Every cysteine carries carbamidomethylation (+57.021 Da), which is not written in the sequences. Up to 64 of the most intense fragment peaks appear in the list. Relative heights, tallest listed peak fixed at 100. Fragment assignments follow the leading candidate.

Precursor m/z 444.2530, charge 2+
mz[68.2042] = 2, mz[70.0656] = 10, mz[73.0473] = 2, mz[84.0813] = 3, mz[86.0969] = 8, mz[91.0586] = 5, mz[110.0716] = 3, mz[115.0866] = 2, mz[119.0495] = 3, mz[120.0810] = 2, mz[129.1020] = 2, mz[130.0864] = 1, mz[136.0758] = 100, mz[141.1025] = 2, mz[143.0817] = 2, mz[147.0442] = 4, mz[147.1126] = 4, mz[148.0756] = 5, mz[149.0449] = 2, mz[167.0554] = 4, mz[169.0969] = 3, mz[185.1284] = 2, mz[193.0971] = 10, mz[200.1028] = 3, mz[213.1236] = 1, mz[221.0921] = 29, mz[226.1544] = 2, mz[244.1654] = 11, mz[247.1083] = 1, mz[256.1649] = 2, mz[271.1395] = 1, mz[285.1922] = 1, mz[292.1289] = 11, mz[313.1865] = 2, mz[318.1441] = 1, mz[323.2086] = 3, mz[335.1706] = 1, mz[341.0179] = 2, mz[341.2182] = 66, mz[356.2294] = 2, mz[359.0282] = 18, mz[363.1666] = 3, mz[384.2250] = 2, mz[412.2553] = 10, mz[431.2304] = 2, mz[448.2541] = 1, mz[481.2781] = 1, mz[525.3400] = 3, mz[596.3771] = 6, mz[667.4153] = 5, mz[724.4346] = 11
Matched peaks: immonium P = 70.0656; immonium K-NH3 = 84.0813; immonium L/I = 86.0969; int(AA-CO) = 115.0866; y1-H2O+ = 129.1020; y1-NH3+ = 130.0864; immonium Y = 136.0758; int(AP-CO) = 141.1025; int(AA) = 143.0817; y1+ = 147.1126; int(AP) = 169.0969; int(AL) = 185.1284; a2+ = 193.0971; int(GAA) = 200.1028; b2+ = 221.0921; y2-H2O+ = 226.1544; y2+ = 244.1654; int(AAL) = 256.1649; b3+ = 292.1289; int(GAAL) = 313.1865; y3-H2O+ = 323.2086; a4+ = 335.1706; y3+ = 341.2182; b4+ = 363.1666; y4+ = 412.2553; y5+ = 525.3400; y6+ = 596.3771; y7+ = 667.4153; y8+ = 724.4346
Candidates, best first:
1. YGAALAPPK: 0.99
PTMs: none
Chemical formula: C42H66N10O11
Calculated mass: 886.4913 Da
Error: +0.2 ppm
Backbone bonds with an ion: 8 of 8
Precursor neutral mass: 886.491 Da
Stretches of unproven order: none

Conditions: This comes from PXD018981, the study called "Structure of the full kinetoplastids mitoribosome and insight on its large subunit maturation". Organisms in this study: Leishmania tarentolae and Trypanosoma cruzi cruzi. Cleaved with trypsin. Instrument of acquisition: Q Exactive.